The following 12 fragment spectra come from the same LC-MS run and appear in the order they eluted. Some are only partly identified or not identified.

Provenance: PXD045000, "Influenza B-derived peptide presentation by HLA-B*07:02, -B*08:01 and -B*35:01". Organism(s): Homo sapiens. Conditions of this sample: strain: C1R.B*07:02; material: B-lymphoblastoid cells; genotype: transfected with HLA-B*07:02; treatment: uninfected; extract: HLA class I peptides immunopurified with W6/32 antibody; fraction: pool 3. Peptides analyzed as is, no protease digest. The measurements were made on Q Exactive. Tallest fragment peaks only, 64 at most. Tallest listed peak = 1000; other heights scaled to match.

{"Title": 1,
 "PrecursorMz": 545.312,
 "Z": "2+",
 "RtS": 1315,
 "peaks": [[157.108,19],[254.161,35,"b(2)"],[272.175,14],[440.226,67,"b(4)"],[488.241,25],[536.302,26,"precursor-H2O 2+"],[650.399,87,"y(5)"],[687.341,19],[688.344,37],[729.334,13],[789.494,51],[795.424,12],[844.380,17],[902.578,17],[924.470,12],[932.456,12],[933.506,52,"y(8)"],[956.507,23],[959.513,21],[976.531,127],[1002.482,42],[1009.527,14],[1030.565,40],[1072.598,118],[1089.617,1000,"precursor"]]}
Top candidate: RPADKRSFI
How sure: 90%
Other candidates: nothing close
Explained intensity: 67% | Organism: Homo sapiens | Residues the ladder does not order: A3-D4, K5-I9

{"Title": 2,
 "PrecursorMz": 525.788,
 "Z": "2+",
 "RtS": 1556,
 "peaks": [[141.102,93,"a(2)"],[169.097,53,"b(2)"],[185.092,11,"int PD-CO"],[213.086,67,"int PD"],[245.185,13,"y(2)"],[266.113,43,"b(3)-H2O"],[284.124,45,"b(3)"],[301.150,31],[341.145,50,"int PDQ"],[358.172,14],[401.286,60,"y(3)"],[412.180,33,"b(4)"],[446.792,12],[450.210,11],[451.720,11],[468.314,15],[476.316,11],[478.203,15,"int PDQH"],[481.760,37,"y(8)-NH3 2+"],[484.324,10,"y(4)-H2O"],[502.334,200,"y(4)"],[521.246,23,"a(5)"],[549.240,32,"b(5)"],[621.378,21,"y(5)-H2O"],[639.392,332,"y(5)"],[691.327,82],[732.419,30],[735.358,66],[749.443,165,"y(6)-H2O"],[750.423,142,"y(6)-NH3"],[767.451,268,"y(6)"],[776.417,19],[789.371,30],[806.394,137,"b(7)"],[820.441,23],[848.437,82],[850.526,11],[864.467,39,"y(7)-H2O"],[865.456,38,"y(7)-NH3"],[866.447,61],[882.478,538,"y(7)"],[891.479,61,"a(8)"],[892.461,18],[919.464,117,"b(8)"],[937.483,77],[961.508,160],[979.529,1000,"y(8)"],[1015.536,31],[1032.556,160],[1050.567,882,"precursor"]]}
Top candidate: APDQHTRLL
How sure: 99%
Other candidates: nothing close
Explained intensity: 83% | Organism: Homo sapiens | Residues the ladder does not order: none

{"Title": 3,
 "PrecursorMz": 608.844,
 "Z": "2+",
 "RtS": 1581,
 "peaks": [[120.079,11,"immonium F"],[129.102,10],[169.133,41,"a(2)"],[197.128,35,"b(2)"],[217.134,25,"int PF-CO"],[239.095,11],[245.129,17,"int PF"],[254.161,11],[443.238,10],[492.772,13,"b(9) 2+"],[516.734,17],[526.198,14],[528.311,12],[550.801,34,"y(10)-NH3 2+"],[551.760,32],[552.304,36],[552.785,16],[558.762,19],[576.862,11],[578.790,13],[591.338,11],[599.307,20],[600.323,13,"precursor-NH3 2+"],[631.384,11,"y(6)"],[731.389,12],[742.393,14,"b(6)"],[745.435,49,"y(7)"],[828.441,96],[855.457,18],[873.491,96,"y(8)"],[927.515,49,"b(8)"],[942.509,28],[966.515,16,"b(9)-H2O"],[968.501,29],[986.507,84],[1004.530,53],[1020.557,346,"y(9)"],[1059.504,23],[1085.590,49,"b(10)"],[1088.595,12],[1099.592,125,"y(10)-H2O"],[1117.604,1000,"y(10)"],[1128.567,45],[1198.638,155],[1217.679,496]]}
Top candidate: VPFQNRGKGTL
How sure: 99%
Other candidates: nothing close
Explained intensity: 60% | Organism: Homo sapiens | Residues the ladder does not order: G7-K8

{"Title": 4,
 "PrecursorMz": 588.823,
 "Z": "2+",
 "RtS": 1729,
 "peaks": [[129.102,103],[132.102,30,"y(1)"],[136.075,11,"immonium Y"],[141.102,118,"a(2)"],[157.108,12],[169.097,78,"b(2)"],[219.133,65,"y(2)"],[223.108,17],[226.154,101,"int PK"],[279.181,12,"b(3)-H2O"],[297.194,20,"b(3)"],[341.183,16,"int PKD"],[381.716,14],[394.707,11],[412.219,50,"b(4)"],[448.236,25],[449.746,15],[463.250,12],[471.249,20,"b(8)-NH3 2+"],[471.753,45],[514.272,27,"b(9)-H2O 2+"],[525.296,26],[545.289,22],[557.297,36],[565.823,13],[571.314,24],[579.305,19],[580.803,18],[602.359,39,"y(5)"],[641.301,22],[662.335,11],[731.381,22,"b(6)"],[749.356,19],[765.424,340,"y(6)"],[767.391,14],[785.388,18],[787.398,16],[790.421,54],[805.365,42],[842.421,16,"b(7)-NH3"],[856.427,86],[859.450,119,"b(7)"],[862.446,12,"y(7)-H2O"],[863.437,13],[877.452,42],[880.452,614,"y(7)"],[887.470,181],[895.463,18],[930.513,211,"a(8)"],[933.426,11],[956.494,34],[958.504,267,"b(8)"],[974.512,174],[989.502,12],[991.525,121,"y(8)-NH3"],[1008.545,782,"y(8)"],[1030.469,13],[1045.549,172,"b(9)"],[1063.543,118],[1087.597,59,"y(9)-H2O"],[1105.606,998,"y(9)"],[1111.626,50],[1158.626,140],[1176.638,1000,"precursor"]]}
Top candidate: APKDYRQVSL
How sure: 99%
Other candidates: nothing close
Explained intensity: 78% | Organism: Homo sapiens | Residues the ladder does not order: none

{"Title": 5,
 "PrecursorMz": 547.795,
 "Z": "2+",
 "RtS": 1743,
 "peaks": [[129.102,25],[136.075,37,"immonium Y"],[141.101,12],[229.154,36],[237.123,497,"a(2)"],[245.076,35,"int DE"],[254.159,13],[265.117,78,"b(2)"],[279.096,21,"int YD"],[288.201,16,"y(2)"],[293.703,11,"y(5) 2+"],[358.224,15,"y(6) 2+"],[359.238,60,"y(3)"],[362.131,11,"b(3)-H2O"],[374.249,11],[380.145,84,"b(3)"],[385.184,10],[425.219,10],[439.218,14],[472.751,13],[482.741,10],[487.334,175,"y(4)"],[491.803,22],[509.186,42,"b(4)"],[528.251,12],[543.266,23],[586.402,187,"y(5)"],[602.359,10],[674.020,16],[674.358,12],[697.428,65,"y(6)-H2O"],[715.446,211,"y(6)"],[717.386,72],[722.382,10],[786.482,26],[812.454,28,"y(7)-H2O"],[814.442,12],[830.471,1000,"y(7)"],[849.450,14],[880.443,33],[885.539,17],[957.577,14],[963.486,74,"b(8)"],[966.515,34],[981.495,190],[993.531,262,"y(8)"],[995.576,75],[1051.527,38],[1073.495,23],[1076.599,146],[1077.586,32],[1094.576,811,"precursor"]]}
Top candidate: TYDEVKARL
How sure: 99%
Other candidates: nothing close
Explained intensity: 79% | Residues the ladder does not order: none

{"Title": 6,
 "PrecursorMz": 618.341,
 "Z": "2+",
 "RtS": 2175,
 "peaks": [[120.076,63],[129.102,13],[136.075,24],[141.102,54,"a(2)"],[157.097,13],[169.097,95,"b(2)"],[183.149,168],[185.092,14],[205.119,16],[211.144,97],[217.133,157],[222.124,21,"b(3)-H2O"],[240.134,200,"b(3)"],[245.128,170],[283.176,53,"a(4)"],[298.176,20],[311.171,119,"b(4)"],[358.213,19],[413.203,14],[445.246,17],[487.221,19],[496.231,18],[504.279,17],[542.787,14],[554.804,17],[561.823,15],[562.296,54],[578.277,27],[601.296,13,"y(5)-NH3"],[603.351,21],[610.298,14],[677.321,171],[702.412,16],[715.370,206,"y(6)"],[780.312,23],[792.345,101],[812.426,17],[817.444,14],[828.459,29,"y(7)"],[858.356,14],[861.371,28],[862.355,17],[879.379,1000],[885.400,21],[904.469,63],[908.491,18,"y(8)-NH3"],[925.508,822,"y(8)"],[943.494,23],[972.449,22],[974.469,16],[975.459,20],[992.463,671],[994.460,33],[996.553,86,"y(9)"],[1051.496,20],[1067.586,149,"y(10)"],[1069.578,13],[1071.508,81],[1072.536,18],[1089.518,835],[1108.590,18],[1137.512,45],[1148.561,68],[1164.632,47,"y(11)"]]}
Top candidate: APAAPLPERNSL
How sure: 99%
Other candidates: nothing close
Explained intensity: 30% | Organism: Homo sapiens | Residues the ladder does not order: P7-L12

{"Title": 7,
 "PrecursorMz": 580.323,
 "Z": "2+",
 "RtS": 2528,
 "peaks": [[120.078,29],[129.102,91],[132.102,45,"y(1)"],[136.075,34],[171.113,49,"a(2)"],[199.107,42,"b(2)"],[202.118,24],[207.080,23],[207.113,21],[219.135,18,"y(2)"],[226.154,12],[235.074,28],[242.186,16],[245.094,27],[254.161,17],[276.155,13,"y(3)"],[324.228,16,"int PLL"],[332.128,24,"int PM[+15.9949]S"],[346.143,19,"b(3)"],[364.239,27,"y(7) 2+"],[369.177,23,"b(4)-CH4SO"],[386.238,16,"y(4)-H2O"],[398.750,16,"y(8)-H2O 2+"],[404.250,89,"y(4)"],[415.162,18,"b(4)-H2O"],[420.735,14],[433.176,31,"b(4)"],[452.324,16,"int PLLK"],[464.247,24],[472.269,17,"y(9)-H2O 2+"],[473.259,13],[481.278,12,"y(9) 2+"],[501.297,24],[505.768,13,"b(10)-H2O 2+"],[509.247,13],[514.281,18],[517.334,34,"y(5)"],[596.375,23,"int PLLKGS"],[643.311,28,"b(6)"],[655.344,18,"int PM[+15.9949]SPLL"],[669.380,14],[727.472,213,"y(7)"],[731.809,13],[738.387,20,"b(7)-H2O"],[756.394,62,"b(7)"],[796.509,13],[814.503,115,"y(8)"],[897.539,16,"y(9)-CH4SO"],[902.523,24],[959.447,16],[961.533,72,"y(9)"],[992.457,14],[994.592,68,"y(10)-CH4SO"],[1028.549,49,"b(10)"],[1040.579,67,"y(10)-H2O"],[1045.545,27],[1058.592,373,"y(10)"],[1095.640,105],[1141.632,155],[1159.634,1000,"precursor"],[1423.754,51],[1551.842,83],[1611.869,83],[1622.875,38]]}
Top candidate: TPM[+15.9949]SPLLKGSL
How sure: 99%
Other candidates: nothing close
Explained intensity: 71% | Organism: Homo sapiens | Residues the ladder does not order: P5-L6

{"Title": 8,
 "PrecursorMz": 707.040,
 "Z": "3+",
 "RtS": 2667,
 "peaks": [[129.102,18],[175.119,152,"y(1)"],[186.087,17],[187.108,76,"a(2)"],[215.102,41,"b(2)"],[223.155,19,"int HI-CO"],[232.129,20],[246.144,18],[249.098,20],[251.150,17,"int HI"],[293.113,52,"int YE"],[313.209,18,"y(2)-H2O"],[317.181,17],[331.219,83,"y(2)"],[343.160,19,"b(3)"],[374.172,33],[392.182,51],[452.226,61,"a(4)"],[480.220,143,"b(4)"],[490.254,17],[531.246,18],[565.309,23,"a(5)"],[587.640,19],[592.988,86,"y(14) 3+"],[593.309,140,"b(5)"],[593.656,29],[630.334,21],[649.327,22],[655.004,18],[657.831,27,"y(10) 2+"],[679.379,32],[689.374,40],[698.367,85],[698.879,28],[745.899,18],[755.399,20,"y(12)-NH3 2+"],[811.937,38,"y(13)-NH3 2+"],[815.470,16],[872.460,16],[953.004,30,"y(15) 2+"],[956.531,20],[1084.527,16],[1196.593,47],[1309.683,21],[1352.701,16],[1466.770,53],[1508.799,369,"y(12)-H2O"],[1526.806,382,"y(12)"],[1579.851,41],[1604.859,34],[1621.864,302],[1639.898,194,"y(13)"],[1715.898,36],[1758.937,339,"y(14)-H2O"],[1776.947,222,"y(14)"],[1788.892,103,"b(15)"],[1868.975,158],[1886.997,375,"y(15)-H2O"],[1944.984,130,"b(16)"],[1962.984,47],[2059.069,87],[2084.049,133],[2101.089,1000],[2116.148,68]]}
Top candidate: DVQHIIVFTATRYEDRR
How sure: 90%
Other candidates: nothing close
Explained intensity: 54% | Organism: Homo sapiens | Residues the ladder does not order: D1-V2, I6-V7, F8-D15

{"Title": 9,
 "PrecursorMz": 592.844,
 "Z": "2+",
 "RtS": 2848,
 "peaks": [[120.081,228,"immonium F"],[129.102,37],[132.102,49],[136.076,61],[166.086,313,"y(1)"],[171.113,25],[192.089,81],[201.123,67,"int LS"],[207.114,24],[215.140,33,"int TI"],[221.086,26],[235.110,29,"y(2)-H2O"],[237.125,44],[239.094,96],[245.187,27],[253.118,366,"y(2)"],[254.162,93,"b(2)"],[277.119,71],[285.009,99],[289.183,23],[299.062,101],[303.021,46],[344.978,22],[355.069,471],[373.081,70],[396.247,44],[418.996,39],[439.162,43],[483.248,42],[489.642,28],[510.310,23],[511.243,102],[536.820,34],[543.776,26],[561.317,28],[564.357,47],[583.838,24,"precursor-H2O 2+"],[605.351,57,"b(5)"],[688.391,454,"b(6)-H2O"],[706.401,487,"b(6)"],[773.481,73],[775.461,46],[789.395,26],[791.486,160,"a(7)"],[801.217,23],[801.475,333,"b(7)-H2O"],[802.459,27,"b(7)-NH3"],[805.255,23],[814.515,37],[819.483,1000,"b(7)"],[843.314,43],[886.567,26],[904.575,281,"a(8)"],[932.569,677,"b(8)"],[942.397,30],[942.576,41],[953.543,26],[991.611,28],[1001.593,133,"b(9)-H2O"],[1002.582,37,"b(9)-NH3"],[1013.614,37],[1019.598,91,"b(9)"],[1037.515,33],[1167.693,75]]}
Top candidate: RPHTITLLSF
How sure: 99%
Other candidates: nothing close
Explained intensity: 67% | Organism: Homo sapiens | Residues the ladder does not order: R1-P2, H3-I5

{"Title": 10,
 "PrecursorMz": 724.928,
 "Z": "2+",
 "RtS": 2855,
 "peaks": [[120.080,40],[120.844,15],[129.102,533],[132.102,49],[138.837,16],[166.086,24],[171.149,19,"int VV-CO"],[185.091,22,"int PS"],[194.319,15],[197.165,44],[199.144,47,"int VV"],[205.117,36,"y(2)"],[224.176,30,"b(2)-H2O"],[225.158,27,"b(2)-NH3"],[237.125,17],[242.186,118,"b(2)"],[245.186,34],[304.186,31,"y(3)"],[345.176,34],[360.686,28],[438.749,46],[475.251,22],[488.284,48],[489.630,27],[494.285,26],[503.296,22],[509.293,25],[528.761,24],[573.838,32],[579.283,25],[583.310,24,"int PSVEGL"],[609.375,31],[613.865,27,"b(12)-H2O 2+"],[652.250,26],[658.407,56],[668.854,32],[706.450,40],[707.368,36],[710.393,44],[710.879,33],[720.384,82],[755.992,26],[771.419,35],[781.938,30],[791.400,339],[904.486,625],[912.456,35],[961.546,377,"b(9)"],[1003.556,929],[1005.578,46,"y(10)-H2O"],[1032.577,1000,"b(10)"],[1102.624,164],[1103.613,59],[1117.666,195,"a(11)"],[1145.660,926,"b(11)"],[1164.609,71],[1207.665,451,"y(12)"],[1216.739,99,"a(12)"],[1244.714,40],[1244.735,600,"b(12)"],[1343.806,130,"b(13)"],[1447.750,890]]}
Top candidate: KLPSVEGLHAIVVS
How sure: 90%
Other candidates: nothing close
Explained intensity: 47% | Organism: Homo sapiens | Residues the ladder does not order: K1-L2, P3-H9

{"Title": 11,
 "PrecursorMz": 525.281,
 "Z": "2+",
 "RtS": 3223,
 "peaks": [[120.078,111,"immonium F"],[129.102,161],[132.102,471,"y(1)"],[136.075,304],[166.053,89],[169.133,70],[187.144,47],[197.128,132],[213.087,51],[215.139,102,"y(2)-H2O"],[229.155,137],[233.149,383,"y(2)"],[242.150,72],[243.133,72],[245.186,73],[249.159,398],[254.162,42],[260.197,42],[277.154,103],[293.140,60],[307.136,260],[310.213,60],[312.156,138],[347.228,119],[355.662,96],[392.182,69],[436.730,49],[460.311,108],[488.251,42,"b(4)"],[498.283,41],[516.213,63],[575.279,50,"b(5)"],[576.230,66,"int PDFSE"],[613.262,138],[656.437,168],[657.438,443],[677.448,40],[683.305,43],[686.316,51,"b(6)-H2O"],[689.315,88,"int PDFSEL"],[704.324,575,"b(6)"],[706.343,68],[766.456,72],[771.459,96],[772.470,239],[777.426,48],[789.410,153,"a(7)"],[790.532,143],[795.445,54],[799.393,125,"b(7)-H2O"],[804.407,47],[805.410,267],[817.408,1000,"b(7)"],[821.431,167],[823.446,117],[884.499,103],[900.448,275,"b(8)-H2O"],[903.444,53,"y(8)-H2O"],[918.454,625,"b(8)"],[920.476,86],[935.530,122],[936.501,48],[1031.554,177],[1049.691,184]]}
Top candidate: KPDFSELTL
How sure: 99%
Other candidates: nothing close
Explained intensity: 42% | Organism: Homo sapiens | Residues the ladder does not order: K1-F4
Another precursor seems to contribute: LYDPVISKL (2+), giving y(2) 260.197, b(2) 277.154, y(3) 347.228, b(3) 392.182, y(4) 460.311, y(6) 656.437, y(7) 771.459

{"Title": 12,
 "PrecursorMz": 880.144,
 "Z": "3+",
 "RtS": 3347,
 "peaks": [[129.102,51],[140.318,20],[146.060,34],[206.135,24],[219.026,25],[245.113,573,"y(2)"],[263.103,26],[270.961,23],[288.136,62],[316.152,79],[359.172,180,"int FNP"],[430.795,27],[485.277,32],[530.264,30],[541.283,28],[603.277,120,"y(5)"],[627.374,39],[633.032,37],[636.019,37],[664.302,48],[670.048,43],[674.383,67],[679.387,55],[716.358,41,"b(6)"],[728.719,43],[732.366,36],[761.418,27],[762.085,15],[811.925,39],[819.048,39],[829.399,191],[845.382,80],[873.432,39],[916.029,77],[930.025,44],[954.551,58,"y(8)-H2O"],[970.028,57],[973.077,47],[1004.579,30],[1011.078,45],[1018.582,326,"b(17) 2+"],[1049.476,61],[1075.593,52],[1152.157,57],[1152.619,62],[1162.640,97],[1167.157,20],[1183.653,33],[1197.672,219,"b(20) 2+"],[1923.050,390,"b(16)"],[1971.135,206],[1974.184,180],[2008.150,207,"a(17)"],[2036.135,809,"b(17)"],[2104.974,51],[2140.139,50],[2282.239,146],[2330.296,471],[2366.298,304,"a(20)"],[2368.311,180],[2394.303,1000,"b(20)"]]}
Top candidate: ENRTKSREHGIAMRKKLFNPPE
How sure: 60%
Other candidates: nothing close